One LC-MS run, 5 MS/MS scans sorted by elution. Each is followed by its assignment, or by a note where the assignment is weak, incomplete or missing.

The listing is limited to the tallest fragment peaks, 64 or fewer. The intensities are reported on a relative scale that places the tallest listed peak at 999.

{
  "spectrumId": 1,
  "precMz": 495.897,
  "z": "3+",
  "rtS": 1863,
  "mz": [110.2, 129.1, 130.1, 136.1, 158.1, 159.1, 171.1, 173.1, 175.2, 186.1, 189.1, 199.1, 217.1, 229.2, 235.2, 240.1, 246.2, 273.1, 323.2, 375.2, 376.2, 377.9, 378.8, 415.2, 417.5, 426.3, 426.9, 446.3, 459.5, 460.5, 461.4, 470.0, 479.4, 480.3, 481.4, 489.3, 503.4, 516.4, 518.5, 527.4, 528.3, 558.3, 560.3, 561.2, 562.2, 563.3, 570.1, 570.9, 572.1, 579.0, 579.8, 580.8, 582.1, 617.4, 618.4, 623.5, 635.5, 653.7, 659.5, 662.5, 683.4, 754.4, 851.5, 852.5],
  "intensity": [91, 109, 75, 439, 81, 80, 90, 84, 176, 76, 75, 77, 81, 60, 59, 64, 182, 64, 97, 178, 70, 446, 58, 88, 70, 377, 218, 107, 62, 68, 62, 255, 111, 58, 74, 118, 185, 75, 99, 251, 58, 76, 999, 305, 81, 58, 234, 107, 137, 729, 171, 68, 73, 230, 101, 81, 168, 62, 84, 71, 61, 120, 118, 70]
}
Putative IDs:
1) ESLCDSPHQNLSR 0.90
Fragment ions: 579.0 = y10^2, 377.9 = y6^2, 426.3 = y7^2, 470.0 = y8^2, 527.4 = y9^2, 617.4 = y5, 375.2 = y3, 175.2 = y1, 635.5 = y11^2, 754.4 = y6, 489.3 = y4, 851.5 = y7, 618.4 = y5 M+1, 110.2 = imm(H), 415.2 = b4-18, 158.1 = y1-17, 217.1 = b2, 199.1 = b2-18, 189.1 = a2, 852.5 = y7 M+1

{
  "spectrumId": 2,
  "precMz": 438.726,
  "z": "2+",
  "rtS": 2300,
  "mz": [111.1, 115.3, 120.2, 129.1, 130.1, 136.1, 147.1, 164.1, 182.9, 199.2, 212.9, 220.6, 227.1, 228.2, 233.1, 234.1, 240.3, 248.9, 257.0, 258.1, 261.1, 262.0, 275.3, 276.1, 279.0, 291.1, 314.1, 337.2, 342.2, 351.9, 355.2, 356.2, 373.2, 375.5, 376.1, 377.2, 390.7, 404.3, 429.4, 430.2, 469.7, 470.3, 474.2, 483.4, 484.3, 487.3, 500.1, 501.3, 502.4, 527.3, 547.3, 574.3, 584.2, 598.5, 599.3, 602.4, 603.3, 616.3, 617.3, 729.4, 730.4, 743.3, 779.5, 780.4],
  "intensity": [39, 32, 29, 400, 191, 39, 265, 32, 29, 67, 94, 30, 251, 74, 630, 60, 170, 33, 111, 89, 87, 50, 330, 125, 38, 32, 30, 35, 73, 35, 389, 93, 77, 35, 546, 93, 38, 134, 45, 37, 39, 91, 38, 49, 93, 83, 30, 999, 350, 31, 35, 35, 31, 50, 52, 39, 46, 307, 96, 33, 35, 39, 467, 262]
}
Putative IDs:
1) PYDPEKK 0.99
Theoretical neutral mass: 875.4389 Da | Residues the ladder does not order: none
Fragment ions: 501.3 = y4, 233.1 = a2, 376.1 = b3, 779.5 = y6, 129.1 = y1-18, 502.4 = y4 M+1, 275.3 = y2, 616.3 = y5, 147.1 = y1, 780.4 = y6 M+1, 404.3 = y3, 617.3 = y5 M+1, 484.3 = y4-17, 377.2 = b3 M+1, 261.1 = b2, 599.3 = y5-17, 483.4 = y4-18, 136.1 = imm(Y), 730.4 = b6, 584.2 = b5-18

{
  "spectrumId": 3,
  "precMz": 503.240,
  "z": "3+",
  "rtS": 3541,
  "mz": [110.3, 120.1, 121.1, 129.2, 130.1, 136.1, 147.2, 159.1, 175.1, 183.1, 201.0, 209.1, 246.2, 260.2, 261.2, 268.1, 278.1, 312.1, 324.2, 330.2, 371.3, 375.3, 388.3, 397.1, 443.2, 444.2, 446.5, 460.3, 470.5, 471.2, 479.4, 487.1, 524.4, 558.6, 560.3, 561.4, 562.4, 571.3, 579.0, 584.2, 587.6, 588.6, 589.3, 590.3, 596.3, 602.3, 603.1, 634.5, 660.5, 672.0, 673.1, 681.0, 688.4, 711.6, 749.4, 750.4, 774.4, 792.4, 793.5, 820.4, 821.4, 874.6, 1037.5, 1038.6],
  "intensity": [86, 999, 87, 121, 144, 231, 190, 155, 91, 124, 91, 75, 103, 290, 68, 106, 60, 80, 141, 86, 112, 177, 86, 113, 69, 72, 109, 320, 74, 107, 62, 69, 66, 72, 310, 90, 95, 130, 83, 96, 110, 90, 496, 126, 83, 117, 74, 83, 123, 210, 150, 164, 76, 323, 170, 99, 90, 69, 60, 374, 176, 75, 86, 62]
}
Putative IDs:
1) FS[Formyl]AHYDAVEAELK 0.60
2) [Formyl]-FSAHYDAVEAELK 0.30
The site of the modification is ambiguous.
Fragment ions for the leading candidate: 120.1 = imm(F), 589.3 = y5, 820.4 = b7, 460.3 = y4, 560.3 = b10^2, 260.2 = y2, 136.1 = imm(Y), 147.2 = y1, 375.3 = b6^2, 821.4 = b7 M+1, 749.4 = b6, 681.0 = y12^2, 130.1 = y1-17, 571.3 = y5-18, 590.3 = y5 M+1, 129.2 = y1-18, 371.3 = y3-18 or y7-18^2, 471.2 = b4, 750.4 = b6 M+1, 1037.5 = y9, 579.0 = y10-18^2, 688.4 = y6, 874.6 = y8, 1038.6 = y9 M+1

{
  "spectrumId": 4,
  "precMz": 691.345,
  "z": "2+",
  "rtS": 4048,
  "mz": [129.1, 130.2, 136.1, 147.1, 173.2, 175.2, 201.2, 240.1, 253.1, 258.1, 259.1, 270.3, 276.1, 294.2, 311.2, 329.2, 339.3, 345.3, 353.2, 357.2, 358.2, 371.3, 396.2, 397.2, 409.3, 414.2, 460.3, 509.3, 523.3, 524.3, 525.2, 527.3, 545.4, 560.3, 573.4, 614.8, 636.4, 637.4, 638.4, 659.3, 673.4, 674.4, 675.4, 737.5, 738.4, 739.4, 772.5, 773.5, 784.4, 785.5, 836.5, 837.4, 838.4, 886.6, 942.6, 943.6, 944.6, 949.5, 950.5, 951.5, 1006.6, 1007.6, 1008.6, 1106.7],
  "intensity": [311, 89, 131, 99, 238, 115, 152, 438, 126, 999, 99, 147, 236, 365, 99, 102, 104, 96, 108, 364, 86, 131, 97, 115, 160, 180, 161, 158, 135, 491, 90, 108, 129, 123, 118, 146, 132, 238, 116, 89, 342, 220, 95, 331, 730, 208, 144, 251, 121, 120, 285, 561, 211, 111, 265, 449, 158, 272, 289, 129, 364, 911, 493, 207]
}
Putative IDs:
1) SSTVGLVTLN[Deamidated]DM[Oxidation]K 0.98
Theoretical neutral mass: 1380.6806 Da | Residues the ladder does not order: M12-K13
Fragment ions: 258.1 = b3-18, 1007.6 = y9, 738.4 = y6, 837.4 = y7, 1008.6 = y9 M+1, 524.3 = y4, 294.2 = y2, 357.2 = b4-18, 129.1 = y1-18, 950.5 = y8, 637.4 = y5, 276.1 = b3, 838.4 = y7 M+1, 739.4 = y6 M+1, 1106.7 = y10, 414.2 = b5-18, 409.3 = y3, 951.5 = y8 M+1, 545.4 = b6, 638.4 = y5 M+1, 175.2 = b2, 527.3 = b6-18, 147.1 = y1 or a2, 525.2 = y4 M+1, 358.2 = b4-18 M+1

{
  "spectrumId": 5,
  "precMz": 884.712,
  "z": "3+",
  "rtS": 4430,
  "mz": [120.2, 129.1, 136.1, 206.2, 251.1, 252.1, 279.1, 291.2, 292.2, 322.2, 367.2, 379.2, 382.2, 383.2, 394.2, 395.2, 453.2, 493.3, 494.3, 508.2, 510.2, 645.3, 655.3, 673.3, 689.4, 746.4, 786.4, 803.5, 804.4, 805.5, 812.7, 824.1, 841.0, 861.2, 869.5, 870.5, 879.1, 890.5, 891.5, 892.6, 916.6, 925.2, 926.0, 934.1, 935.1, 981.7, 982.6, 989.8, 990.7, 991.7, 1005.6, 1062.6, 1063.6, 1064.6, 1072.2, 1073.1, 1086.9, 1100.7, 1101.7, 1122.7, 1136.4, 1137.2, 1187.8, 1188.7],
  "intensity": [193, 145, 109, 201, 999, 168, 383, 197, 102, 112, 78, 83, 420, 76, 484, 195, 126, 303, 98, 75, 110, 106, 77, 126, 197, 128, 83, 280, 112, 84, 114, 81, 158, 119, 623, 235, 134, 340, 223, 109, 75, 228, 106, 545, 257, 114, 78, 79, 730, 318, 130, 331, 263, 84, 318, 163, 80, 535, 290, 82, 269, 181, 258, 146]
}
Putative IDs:
1) MFCAGYLEGGKDSCQGDSGGPVVCSGK 0.90
Fragment ions: 251.1 = a2, 990.7 = y21^2, 869.5 = y19^2, 934.1 = y20^2, 1100.7 = y23^2, 394.2 = y4, 382.2 = b3, 279.1 = b2, 890.5 = y10, 1062.6 = y12, 1072.2 = y22^2, 493.3 = y5, 803.5 = y9, 1136.4 = y24^2, 1063.6 = y12 M+1, 1187.8 = y25^2, 891.5 = y10 M+1, 291.2 = y3, 689.4 = y7, 120.2 = imm(F), 841.0 = y18^2, 129.1 = y1-18, 879.1 = precursor-18^3, 1005.6 = y11, 746.4 = y8, 453.2 = b4, 673.3 = b6, 812.7 = y17^2, 804.4 = y9 M+1, 510.2 = b5, 136.1 = imm(Y), 645.3 = a6, 494.3 = y5 M+1, 786.4 = b7 or y9-17, 655.3 = b6-18, 383.2 = b3 M+1, 916.6 = b18-18^2

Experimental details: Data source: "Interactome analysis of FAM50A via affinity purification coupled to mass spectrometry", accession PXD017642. The sample originates from Homo sapiens. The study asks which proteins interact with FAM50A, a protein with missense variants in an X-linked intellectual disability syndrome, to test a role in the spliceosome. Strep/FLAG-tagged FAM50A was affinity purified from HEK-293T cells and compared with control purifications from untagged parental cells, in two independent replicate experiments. Experimental condition: strain: HEK-293T/17; material: cells, whole-cell extract; extract: streptavidin affinity purification, on-bead tryptic digest. Protease: trypsin. Data were collected with HCD fragmentation on Orbitrap Fusion. Fragment masses are of low resolution, good to about 0.5 m/z.